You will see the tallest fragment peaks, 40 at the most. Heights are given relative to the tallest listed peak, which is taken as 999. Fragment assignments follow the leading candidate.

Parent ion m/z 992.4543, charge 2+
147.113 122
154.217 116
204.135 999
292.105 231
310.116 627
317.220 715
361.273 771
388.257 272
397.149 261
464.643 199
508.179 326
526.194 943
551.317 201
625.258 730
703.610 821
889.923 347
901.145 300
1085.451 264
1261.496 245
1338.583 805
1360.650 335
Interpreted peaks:
ion	m/z
y1	147.113
y2	204.135
b3-H2O	292.105
b3	310.116
y3	317.220
y4	388.257
b4	397.149
b5-H2O	508.179
b5	526.194
y5	551.317
b6	625.258
b10	1085.451
Candidate peptides:
  GDHSEVSNQMYANYAIGK	0.99
Modified residues: none | Elemental formula: C84H126N24O30S | Error: +7.5 ppm | Explained intensity: 59% | Cleavages seen: 10 of 17 | From protein: V-type proton ATPase subunit B (vatB, Q76NU1) | Protein positions: 390-407 | Protein's organism: Dictyostelium discoideum | Observed mass: 1982.894 Da | Order not shown by the fragments: G1-H3, S7-M10, Y11-N13

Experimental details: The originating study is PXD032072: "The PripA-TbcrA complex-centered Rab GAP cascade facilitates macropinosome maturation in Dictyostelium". Species of origin: Dictyostelium discoideum. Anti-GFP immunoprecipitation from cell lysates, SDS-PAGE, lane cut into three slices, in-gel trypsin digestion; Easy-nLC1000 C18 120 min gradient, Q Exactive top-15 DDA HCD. The peptides come from proteins digested with trypsin. Precursors were fragmented using HCD; instrument: Q Exactive.